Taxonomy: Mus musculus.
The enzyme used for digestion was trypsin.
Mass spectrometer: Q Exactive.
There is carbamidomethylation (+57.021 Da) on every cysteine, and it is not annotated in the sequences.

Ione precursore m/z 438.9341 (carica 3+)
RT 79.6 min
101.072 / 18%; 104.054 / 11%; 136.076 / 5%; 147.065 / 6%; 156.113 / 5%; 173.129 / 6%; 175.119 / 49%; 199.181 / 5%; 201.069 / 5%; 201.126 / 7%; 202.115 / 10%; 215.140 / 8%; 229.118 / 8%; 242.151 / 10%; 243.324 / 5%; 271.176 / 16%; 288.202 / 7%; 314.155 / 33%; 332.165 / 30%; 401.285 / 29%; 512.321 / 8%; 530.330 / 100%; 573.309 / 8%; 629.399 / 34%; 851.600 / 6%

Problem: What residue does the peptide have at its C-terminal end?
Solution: The residue is arginine (R).

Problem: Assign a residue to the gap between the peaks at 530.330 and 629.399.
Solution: gap=99.069; residue=valine (V); residue mass=99.068

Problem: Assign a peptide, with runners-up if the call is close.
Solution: MSLLQLVEILR [almost certain, 99%]

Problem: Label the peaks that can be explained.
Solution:
530.33	y4
175.12	y1
629.40	y5
314.16	b3-H2O
332.17	b3
401.29	y3
101.07	imm Q
271.18	y2-NH3
104.05	imm M
242.15	internal-LQ
229.12	internal-VE
512.32	y4-H2O
573.31	b5
201.13	internal-SL
288.20	y2
173.13	internal-SL-CO
201.07	b2-H2O

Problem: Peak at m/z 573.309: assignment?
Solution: m/z 573.309: b5, the first 5 residues (MSLLQ), charge 1+.